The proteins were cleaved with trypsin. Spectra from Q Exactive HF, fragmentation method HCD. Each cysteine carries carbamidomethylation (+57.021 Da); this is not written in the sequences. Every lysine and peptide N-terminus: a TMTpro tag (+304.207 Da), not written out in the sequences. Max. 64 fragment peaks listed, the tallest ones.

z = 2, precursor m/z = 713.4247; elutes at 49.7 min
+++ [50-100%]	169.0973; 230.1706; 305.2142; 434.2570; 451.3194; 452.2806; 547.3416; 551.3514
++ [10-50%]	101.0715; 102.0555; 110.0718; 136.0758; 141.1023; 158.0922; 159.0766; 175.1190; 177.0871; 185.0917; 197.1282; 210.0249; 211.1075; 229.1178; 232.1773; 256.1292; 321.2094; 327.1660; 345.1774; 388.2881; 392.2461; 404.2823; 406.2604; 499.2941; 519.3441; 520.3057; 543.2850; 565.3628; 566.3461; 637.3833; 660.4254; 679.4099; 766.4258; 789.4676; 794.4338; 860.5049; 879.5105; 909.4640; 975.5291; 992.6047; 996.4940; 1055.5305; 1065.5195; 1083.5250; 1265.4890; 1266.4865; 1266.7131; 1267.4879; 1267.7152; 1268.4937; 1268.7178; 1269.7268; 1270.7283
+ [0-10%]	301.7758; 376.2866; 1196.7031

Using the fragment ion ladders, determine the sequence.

The 2+ precursor at m/z 713.4247 corresponds to a neutral mass of 1424.835 Da.

Beginning at water plus a proton (19.018), read the y ions from the C-terminus:
y1 451.3194: +432.3016 = K(+304.21)
y2 566.3461: +115.0267 = D
y3 637.3833: +71.0372 = A
y4 766.4258: +129.0425 = E
y5 879.5105: +113.0847 = L/I
Step from the last y ion to MH+: 546.33 = maybe E + L/I, after taking off the terminal +304.21; order not shown

From a start of one proton (1.007), the b ions read from the N-terminal end:
b1 434.2570: +433.2497 = E with the terminal +304.21
b2 547.3416: +113.0846 = L/I
b3 660.4254: +113.0838 = L/I
b4 789.4676: +129.0422 = E
b5 860.5049: +71.0373 = A
b6 975.5291: +115.0242 = D
Gap from the last b ion to MH+ - H2O: 432.30 = K(+304.21)

We match the spectrum to EIIEADK, calculated mass 1424.837 Da. Caveat: nothing in these steps tells L from I.

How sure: 99%
Peak annotations: 102.0555 imm. E, 305.2142 whole tag, 406.2604 a(1), 434.2570 b(1), 451.3194 y(1), 519.3441 a(2), 547.3416 b(2), 566.3461 y(2), 637.3833 y(3), 660.4254 b(3), 766.4258 y(4), 789.4676 b(4), 860.5049 b(5), 879.5105 y(5), 975.5291 b(6)